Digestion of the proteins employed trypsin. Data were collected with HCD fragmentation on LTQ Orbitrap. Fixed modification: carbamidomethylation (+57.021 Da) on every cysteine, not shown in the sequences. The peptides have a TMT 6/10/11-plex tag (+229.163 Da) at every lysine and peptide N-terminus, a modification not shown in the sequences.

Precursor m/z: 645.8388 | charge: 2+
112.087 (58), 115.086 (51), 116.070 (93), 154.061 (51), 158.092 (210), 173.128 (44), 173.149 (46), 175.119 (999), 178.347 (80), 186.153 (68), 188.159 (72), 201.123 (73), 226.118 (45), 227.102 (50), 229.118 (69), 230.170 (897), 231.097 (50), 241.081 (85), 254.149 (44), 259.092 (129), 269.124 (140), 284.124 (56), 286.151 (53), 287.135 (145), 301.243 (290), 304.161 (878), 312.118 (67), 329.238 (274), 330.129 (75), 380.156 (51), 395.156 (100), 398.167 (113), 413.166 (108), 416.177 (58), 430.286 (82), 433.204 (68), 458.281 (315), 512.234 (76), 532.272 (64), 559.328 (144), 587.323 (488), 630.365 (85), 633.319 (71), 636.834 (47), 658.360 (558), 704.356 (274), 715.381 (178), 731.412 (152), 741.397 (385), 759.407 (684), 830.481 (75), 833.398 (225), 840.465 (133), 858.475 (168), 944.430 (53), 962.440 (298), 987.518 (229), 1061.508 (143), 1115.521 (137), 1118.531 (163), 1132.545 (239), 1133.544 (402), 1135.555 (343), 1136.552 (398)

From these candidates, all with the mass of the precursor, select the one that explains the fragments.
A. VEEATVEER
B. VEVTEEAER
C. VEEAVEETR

Which one? A, VEEATVEER. How many b and y ions match? 15 for A, 7 for B and 9 for C.

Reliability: 99%
Ion assignments:
imm. R-NH3: 112.087
y_1-NH3: 158.092
int. TV-CO: 173.128
y_1: 175.119
int. TV: 201.123
int. VE: 229.118
whole tag: 230.170
int. EE-CO: 231.097
int. EE-H2O: 241.081
int. EE: 259.092
y_2-H2O: 286.151
y_2-NH3: 287.135
a_1: 301.243
y_2: 304.161
int. EEA-H2O: 312.118
b_1: 329.238
int. EEA: 330.129
y_3-NH3: 416.177
a_2: 430.286
y_3: 433.204
b_2: 458.281
y_4: 532.272
a_3: 559.328
b_3: 587.323
a_4: 630.365
y_5: 633.319
precursor-H2O²⁺: 636.834
b_4: 658.360
y_6: 704.356
a_5: 731.412
b_5-H2O: 741.397
b_5: 759.407
a_6: 830.481
y_7: 833.398
b_6-H2O: 840.465
b_6: 858.475
y_8-H2O: 944.430
y_8: 962.440
b_7: 987.518